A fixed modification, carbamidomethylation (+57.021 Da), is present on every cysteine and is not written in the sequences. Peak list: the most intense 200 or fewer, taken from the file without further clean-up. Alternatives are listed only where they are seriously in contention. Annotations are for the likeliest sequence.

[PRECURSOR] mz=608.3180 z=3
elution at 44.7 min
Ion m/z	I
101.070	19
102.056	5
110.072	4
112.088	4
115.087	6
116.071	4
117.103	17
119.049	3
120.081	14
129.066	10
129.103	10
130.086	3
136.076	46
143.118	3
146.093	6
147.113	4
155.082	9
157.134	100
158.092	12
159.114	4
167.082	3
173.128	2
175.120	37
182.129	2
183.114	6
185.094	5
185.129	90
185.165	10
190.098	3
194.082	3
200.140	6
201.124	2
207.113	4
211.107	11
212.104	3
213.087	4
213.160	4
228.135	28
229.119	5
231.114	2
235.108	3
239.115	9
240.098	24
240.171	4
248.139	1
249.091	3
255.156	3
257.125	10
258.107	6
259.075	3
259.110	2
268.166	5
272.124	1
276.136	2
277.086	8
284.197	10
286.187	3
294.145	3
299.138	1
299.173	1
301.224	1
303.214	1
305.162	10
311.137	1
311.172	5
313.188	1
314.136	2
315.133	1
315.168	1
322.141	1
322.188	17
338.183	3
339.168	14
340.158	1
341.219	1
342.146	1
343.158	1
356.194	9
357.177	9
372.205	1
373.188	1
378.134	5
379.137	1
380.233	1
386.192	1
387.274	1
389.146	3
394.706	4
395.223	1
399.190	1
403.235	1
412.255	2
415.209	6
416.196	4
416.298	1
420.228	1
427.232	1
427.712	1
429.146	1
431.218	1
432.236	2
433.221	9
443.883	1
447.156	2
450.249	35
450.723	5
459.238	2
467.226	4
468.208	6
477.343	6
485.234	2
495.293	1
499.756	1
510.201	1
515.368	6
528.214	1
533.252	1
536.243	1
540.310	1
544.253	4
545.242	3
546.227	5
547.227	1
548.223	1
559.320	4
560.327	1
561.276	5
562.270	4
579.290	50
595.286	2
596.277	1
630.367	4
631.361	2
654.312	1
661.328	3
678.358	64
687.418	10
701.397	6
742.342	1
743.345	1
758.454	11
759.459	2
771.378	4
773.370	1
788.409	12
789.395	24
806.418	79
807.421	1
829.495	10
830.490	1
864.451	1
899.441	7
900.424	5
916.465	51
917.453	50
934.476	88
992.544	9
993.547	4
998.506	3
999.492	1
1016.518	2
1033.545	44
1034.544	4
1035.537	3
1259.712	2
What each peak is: 102.056 immonium E; 112.088 immonium R-NH3; 129.103 y1-H2O+; 130.086 y1-NH3+; 136.076 immonium Y; 147.113 y1+; 200.140 y3-NH3++; 213.087 b2-CH4SO+; 249.091 a2+; 259.075 b2-H2O+; 277.086 b2+; 286.187 y2-NH3+; 303.214 y2+; 314.136 b3-CH4SO+; 378.134 b3+; 379.137 b3+ isotope; 416.298 y3+; 447.156 b4-H2O+; 515.368 y4+; 546.227 b5-H2O+; 547.227 b5-H2O+ isotope; 630.367 y12++; 654.312 b7-CH4SO+; 687.418 y6+; 758.454 y7+; 759.459 y7+ isotope; 829.495 y8+; 1259.712 y12+
Putative peptide: M(+15.99)ETSVPGIYAAGDVIRK
Match confidence: high
Lower-ranked matches: none in contention
Modified residues: oxidation on M1
Chemical formula: C79H131N21O26S
Precursor mass error: +1.5 ppm
Bond coverage: 10 of 16
Neutral mass: 1821.932 Da
Residues whose order the peaks leave open: M1-E2, S4-V5, P6-Y9, G12-D13

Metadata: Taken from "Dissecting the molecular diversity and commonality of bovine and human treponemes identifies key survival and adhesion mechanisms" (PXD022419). Conditions of this sample: material: cell pellet. Proteins were proteolysed with trypsin. Analysis was carried out on Q Exactive.